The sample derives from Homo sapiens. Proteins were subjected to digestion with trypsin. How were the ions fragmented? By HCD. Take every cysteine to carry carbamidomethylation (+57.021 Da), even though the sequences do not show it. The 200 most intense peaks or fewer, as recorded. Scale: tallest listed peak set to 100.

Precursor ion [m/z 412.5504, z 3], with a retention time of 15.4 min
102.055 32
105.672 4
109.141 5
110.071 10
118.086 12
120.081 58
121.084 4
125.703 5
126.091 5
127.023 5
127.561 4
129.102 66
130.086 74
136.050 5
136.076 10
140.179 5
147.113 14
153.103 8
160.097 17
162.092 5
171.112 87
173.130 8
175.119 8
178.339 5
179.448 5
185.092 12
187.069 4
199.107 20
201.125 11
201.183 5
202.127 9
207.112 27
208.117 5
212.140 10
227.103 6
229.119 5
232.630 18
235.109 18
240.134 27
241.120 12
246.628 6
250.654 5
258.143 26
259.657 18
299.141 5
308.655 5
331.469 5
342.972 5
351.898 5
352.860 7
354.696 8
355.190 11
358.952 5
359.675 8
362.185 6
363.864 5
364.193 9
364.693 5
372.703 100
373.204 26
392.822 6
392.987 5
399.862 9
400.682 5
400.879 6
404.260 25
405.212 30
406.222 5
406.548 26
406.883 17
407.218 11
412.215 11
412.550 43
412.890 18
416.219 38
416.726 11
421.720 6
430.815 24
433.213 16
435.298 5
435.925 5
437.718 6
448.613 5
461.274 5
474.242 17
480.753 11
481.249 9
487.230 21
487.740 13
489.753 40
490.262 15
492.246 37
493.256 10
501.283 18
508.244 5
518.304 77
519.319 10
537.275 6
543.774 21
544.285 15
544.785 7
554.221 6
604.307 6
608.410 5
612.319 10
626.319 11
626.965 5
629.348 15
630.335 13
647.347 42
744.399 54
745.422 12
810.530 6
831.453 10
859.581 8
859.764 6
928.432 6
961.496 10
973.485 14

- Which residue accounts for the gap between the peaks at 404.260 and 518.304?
  Between the peaks lies a gap of 114.044, matching asparagine (N), for which the residue mass is 114.043.

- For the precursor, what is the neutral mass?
  Multiplying (m/z − 1.00728) by 3 gives a neutral mass of 1234.629 Da.

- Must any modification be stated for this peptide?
  Yes, it has acetylation on the N-terminus.

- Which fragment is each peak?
  102.055: a1
120.081: Imm-F
121.084: Imm-F 13C
129.102: y1-H2O
130.086: y1-NH3
147.113: y1
185.092: int. SP
199.107: int. PE-CO
207.112: int. FS-CO
208.117: int. FS-CO 13C
227.103: int. PE
235.109: int. FS
240.134: b2-H2O
241.120: b2-NH3
246.628: b4 2+
250.654: y4-H2O 2+
258.143: b2
259.657: y4 2+
359.675: b6 2+
364.193: y6-NH3 2+
364.693: y6-NH3 2+ 13C
372.703: y6 2+
373.204: y6 2+ 13C
404.260: y3
405.212: b3
406.548: prec-H2O 3+
406.883: prec-H2O 3+ 13C
407.218: prec-H2O 3+ 13C2
412.550: prec 3+
416.219: y7 2+
480.753: y8-H2O 2+
489.753: y8 2+
492.246: b4
501.283: y4-NH3
518.304: y4
647.347: y5
744.399: y6

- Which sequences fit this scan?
  1. (+42.01)-SKFSPENTRK (99%)